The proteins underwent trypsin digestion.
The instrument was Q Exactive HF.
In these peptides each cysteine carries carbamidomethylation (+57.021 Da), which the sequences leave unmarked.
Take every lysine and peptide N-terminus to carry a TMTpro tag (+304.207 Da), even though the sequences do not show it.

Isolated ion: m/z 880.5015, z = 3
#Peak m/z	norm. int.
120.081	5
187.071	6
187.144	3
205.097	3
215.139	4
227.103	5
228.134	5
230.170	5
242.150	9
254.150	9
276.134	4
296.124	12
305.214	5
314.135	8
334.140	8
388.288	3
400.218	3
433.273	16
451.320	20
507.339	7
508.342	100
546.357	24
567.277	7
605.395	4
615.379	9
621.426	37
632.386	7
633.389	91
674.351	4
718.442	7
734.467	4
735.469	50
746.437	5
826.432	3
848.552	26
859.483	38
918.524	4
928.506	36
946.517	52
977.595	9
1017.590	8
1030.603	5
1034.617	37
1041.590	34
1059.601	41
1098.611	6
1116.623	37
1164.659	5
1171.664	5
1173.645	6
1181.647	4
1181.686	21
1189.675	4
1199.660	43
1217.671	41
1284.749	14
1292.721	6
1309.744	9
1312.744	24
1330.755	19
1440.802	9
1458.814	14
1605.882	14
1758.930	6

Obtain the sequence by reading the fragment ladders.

The precursor ion at m/z 880.5015 carries charge 3+, so its neutral mass is 2638.483 Da.

y ions: C-terminus first, starting mass water plus a proton (19.018):
y1 451.320: +432.302 = K(+304.21)
y2 508.342: +57.022 = G
y3 621.426: +113.084 = L/I
y4 735.469: +114.043 = N
y5 848.552: +113.083 = L/I
y6 977.595: +129.043 = E
y7 1034.617: +57.022 = G
y8 1181.686: +147.069 = F
y9 1309.744: +128.058 = Q
MH+ exceeds the last y ion by 1329.75, corresponding to a gap of unknown composition

In the b series, reading runs from the N-terminus and begins at a proton (1.007):
b1 433.273: +432.266 = Q with the terminal +304.21
b2 546.357: +113.084 = L/I
b3 633.389: +87.032 = S
b5 859.483: +226.094 = a gap that could be E + P
b6 946.517: +87.034 = S
b7 1059.601: +113.084 = L/I
b8 1116.623: +57.022 = G
b9 1217.671: +101.048 = T
b10 1330.755: +113.084 = L/I
b11 1458.814: +128.059 = Q
b12 1605.882: +147.068 = F

From these steps alone: QLS<226.094>SLGTLQFGELNLGK. L = Leu or Ile.

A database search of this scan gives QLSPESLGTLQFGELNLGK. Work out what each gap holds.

226.094: PE, 226.095 by calculation
Peptide mass: 2638.483 Da (calculated).

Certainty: near certain
Annotation:
120.08,imm. F
187.07,internal-GE
187.14,internal-TL-28
205.10,internal-FG
215.14,internal-TL
227.10,internal-PE
228.13,internal-LN
242.15,internal-LQ
276.13,internal-QF
296.12,internal-SPE-18
305.21,cleaved tag
314.14,internal-SPE
334.14,internal-FGE
400.22,internal-GTLQ
433.27,b(1)
451.32,y(1)
508.34,y(2)
546.36,b(2)
605.40,a(3)
615.38,b(3)-18
621.43,y(3)
633.39,b(3)
718.44,y(4)-17
735.47,y(4)
848.55,y(5)
859.48,b(5)
918.52,a(6)
928.51,b(6)-18
946.52,b(6)
977.60,y(6)
1017.59,y(7)-17
1034.62,y(7)
1041.59,b(7)-18
1059.60,b(7)
1098.61,b(8)-18
1116.62,b(8)
1164.66,y(8)-17
1181.69,y(8)
1189.68,a(9)
1199.66,b(9)-18
1217.67,b(9)
1292.72,y(9)-17
1309.74,y(9)
1312.74,b(10)-18
1330.76,b(10)
1440.80,b(11)-18
1458.81,b(11)
1605.88,b(12)